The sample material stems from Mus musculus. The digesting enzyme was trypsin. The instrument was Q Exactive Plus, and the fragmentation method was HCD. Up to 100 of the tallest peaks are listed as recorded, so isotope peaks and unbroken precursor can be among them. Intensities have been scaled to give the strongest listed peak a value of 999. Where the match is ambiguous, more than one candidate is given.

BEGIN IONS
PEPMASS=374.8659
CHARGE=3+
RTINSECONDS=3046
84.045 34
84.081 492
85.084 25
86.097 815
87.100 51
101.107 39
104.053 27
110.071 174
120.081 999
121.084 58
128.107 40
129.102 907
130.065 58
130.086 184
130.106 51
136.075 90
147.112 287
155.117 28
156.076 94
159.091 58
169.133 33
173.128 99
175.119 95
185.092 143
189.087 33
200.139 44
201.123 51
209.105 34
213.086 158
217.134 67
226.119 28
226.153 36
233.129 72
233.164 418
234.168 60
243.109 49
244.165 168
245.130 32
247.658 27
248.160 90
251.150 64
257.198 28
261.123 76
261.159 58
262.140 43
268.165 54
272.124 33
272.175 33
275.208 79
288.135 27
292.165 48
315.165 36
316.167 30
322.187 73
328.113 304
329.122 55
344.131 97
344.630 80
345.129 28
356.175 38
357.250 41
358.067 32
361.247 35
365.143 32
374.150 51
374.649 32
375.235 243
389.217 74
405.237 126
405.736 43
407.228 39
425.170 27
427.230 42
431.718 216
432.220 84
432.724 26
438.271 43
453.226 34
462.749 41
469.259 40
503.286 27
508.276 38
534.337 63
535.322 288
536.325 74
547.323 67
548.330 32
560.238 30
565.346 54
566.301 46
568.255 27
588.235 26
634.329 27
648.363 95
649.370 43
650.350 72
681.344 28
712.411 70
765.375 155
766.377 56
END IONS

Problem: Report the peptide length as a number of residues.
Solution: The peptide has 9 residues.

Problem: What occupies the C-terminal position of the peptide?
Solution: Lysine, i.e. K.

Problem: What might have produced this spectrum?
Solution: LFPDDPYKK - 99%

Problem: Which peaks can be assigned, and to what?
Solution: 84.081 [Imm-K-NH3], 85.084 [Imm-K-NH3 isotope], 86.097 [Imm-L/I], 87.100 [Imm-L/I isotope], 101.107 [Imm-K], 120.081 [Imm-F], 121.084 [Imm-F isotope], 129.102 [y1-H2O], 130.086 [y1-NH3], 130.106 [y1-H2O isotope], 136.075 [Imm-Y], 147.112 [y1], 233.164 [a2], 234.168 [a2 isotope], 257.198 [y2-H2O], 261.159 [b2], 268.165 [y4++], 275.208 [y2], 328.113 [int. PDD], 389.217 [int. PYK], 431.718 [y7++], 432.220 [y7++ isotope], 432.724 [y7++ 2nd isotope], 438.271 [y3], 535.322 [y4], 536.325 [y4 isotope], 650.350 [y5], 765.375 [y6], 766.377 [y6 isotope]

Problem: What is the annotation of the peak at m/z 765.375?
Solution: m/z 765.375 = y6; the last 6 residues (DDPYKK), charge 1+.

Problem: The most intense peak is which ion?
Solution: Identity of m/z 120.081: Imm-F - the immonium ion of phenylalanine.

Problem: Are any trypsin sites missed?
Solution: The enzyme failed to cut after K8, giving a count of 1.